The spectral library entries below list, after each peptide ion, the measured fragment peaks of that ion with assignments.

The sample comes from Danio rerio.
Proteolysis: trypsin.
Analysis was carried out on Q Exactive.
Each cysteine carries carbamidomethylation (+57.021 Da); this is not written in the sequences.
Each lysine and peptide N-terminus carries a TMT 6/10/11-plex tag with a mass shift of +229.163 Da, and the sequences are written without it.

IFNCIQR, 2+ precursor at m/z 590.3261
101.072,"49" [imm. Q] / 103.055,"32" / 107.501,"32" / 110.072,"350" / 120.081,"324" [imm. F] / 133.043,"51" [imm. C(cam)] / 157.133,"40" / 158.093,"35" [y1-NH3] /
159.092,"157" / 175.119,"259" [y1] / 175.157,"41" / 186.153,"46" / 188.160,"49" / 226.119,"34" / 230.171,"1000" [tag ion] / 248.181,"311" /
262.119,"43" / 273.213,"38" / 286.151,"41" [y2-NH3] / 303.224,"37" / 315.260,"155" [a1] / 329.239,"57" / 331.139,"46" / 343.255,"202" [b1] /
376.276,"230" / 422.150,"49" [FNC internal] / 458.256,"62" / 463.311,"48" / 490.324,"121" [b2] / 557.332,"40" / 573.347,"124" / 604.367,"322" [b3] /
623.335,"51" / 628.410,"40" / 658.397,"70" / 673.390,"55" / 686.429,"39" / 702.437,"48" / 736.403,"195" [a4] / 764.398,"144" [b4] /
837.407,"212" [y6] / 1022.523,"62" / 1023.528,"167" / 1024.534,"220" / 1025.535,"241"
Match confidence: 95%